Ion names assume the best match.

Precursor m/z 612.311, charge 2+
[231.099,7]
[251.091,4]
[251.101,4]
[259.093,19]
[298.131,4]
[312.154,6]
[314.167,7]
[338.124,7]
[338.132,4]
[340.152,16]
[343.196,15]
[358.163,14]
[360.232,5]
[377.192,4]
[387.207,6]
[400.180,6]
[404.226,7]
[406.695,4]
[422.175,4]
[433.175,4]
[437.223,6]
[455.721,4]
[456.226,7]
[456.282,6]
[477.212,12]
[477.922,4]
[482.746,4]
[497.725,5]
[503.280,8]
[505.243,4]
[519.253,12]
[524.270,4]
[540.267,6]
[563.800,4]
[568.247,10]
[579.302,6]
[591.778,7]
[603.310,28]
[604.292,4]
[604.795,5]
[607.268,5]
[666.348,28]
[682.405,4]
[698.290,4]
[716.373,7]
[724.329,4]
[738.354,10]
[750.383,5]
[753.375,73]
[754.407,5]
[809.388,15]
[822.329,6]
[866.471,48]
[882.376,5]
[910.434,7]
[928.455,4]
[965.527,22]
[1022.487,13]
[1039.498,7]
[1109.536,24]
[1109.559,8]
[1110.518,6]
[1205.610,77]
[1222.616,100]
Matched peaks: y4 = 503.280, y5 = 666.348, y6 = 753.375, y6(2+) = 377.192, y7 = 866.471, y8 = 965.527, b2 = 259.093, b3 = 358.163, b3-H2O = 340.152, b5-H2O = 540.267, a2 = 231.099, prec-H2O(2+) = 603.310
Possible peptides:
1) EEVISYVQEK (0.99)
Elemental formula: C54H86N12O20 | Calculated mass: 1222.6081 Da | Matched intensity: 35% | Cleavages seen: 5 of 9 | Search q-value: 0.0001 | Protein's organism: Caulobacter vibrioides | Neutral mass: 1222.607 Da

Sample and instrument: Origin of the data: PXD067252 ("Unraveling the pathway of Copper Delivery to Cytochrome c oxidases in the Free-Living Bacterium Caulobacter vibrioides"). Sample source (organism): Caulobacter vibrioides NA1000. The peptides result from digestion with trypsin. Data were collected on timsTOF Pro.